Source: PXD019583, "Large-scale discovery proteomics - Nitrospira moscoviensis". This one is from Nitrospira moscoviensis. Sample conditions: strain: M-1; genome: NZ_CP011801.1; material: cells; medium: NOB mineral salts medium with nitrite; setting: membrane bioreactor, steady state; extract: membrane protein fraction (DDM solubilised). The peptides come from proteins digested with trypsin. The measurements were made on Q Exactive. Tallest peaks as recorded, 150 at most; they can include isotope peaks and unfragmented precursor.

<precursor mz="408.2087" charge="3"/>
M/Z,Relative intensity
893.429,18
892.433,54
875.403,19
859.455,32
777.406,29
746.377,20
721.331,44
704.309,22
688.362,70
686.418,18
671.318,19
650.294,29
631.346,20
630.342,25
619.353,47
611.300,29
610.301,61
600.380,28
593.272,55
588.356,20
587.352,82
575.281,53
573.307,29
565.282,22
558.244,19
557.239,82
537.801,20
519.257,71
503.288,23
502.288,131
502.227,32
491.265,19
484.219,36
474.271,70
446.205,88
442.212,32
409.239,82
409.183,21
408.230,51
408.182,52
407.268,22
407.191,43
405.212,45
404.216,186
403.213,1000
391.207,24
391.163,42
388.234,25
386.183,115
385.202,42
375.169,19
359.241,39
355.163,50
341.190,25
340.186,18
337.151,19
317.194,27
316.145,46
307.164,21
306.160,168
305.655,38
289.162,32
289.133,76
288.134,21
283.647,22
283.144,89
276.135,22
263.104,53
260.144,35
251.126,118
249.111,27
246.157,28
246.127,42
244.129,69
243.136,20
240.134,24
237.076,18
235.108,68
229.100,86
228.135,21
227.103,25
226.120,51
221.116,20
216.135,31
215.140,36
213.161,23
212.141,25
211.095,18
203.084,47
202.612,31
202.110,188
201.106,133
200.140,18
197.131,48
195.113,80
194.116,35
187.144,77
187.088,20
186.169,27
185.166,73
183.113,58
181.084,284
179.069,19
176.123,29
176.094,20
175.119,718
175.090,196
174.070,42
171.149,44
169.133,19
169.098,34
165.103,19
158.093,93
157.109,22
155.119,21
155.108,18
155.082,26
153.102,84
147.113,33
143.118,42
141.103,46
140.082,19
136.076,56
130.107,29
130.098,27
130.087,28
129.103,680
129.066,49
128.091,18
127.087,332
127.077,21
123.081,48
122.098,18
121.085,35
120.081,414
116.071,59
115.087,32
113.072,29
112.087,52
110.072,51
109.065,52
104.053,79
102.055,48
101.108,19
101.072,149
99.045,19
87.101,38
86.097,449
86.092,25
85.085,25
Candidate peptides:
1. AMKDFQVPMR: very high
Chemical formula: C53H87N15O14S2 | Monoisotopic mass: 1221.5998 Da | Precursor error: +3.6 ppm | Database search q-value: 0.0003 | Protein's organism: Nitrospira moscoviensis | Measured neutral mass: 1221.604 Da | Order not shown by the fragments: A1-M2
Fragment matches:
y3: 403.213
y1: 175.119
immonium F: 120.081
a2: 175.090
y3^2: 202.110
y3 iso1: 404.216
y2: 306.160
immonium Q: 101.072
y4: 502.288
y3-17: 386.183
y1-17: 158.093
b4: 446.205
immonium M: 104.053
y2-17: 289.133
internal KDFQ: 519.257
b5: 593.272
y7: 892.433
immonium R-17: 112.087
b2: 203.084
b6: 721.331
internal DFQ: 391.163
y3-18: 385.202
immonium F iso1: 121.085
y3^2 iso1: 202.612
y1 iso1: 176.123
y6: 777.406
y5: 630.342
y4 iso1: 503.288
y1-18: 157.109
a5: 565.282
b6-17: 704.309
b5-18^2: 288.134
y2 iso1: 307.164
y5 iso1: 631.346
a2 iso1: 176.094
internal MKD: 375.169
y7-17: 875.403
immonium K: 101.108
y7 iso1: 893.429